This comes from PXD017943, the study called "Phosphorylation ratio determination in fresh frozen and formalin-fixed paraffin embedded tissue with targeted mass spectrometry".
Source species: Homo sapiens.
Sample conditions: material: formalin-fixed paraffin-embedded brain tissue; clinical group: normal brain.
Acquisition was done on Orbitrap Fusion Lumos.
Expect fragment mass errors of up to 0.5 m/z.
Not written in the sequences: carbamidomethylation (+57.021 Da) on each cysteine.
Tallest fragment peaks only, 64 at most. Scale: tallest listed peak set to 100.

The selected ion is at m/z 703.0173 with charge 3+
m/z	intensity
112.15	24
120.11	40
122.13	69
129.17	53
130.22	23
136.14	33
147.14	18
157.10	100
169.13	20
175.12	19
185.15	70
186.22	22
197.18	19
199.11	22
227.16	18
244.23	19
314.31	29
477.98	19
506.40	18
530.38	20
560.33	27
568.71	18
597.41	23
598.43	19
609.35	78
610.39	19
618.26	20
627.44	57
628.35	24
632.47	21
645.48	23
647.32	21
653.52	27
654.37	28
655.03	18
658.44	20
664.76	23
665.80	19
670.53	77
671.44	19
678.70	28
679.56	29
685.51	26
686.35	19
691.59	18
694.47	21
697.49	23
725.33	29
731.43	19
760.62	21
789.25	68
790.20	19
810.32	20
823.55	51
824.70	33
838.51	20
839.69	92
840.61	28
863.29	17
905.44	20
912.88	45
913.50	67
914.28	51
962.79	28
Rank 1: AIFTGYYGKGKPVPTQGS(ph)R (85%) / AIFTGYYGKGKPVPT(ph)QGSR (10%)
The site of the modification is ambiguous.
Elemental formula: C93H144N25O29P
Error: +0.1 ppm
Share of listed intensity explained: 40%
Taxon: Homo sapiens
Neutral mass: 2106.030 Da
Order taken from the database: A1-I2, F3-Y6, Y7-G8, K9-V13, P14-S18
Annotation for the first candidate: 120.11 -> F immonium, 136.14 -> Y immonium, 157.10 -> a2 or y1-18, 175.12 -> y1, 185.15 -> b2, 244.23 -> y2-98, 314.31 -> b3-18 or y6-98^2, 618.26 -> y11^2, 627.44 -> y6-98, 653.52 -> b6, 670.53 -> parent-98^3, 697.49 -> parent-18^3, 725.33 -> y6, 760.62 -> y14-98^2, 789.25 -> y15-98^2, 823.55 -> y8-98, 824.70 -> y8-98 iso1, 839.69 -> y16-98^2